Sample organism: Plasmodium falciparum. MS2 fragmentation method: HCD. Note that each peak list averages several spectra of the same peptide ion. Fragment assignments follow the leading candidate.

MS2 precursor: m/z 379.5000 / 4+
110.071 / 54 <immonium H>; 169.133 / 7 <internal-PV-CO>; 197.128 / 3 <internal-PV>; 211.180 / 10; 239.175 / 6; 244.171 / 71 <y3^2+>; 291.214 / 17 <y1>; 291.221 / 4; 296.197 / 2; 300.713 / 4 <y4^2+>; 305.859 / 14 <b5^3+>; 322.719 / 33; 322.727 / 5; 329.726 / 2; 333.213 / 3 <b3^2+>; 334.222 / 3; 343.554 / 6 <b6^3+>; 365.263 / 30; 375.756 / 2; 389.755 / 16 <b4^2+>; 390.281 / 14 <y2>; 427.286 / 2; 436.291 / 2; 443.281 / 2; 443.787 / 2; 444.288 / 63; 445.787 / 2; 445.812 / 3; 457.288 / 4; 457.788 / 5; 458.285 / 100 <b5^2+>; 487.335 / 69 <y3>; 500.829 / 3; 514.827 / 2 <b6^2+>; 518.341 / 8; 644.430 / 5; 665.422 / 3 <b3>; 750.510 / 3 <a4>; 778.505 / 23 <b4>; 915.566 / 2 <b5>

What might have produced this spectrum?
(itraq4)-K(itraq4)TFIHIPVK(itraq4)
Estimated confidence: 99%